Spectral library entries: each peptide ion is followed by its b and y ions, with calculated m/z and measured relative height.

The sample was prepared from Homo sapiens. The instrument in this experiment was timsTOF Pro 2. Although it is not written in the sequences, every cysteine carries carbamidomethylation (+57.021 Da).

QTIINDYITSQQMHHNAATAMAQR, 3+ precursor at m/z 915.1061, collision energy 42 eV
505.255 71 y4
570.325 35 b5
604.291 41 y11²⁺
841.386 67 y15²⁺
891.910 79 y16²⁺
933.457 7 y9
948.452 100 y17²⁺
1144.518 77 y20²⁺
1201.060 64 y21²⁺

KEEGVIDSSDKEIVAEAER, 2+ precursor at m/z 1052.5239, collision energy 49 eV
575.278 50 y5
656.361 39 b6
674.347 41 y6
771.388 100 b7
1060.479 23 b10
1246.627 36 y11
1561.770 52 y14

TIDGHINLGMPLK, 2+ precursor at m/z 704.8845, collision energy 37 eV
260.197 49 y2
357.250 100 y3
488.290 40 y4
524.246 40 b5
545.312 45 y5
637.330 53 b6
658.396 29 y6
751.373 42 b7
772.439 38 y7
864.457 57 b8
885.523 61 y8
921.479 51 b9
1022.582 26 y9
1052.519 30 b10
1079.603 17 y10
1194.630 40 y11

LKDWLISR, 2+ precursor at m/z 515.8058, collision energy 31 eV
357.213 48 b3
375.235 69 y3
488.319 75 y4
543.293 47 b4
656.377 50 b5
674.398 100 y5
789.425 85 y6
917.520 73 y7

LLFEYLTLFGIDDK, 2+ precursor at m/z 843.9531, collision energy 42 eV
374.244 100 b3
547.272 58 y5
694.341 26 y6
807.425 68 y7
880.482 45 b7
908.472 75 y8
1021.556 44 y9
1184.620 37 y10
1313.662 45 y11
1460.731 94 y12

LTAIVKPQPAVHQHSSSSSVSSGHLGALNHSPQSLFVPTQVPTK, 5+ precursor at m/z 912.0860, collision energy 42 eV
345.213 76 y3
385.724 71 y7²⁺
399.260 38 b4
426.271 32 b8²⁺
444.282 28 y4
498.329 24 b5
510.316 25 b10²⁺
572.340 40 y5
628.380 100 b12²⁺
673.388 34 y6
721.406 72 y13²⁺
770.441 51 y7
869.509 47 y8
1011.044 59 y19²⁺
1016.578 22 y9
1067.586 81 y20²⁺
1143.595 46 b23²⁺
1216.694 32 y11
1255.752 5 b12
1528.837 25 y14

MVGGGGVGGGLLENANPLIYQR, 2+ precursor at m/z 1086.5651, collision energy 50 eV
459.202 50 b6
466.241 86 y3
558.270 46 b7
579.325 100 y4
615.292 45 b8
729.335 29 b10
789.462 34 y6
842.419 34 b11
903.505 27 y7
955.503 28 b12
974.542 45 y8
1088.585 37 y9
1198.589 22 b14
1217.627 54 y10
1269.626 33 b15
1330.711 20 y11
1383.669 30 b16
1480.721 4 b17
1500.817 46 y13
1557.838 44 y14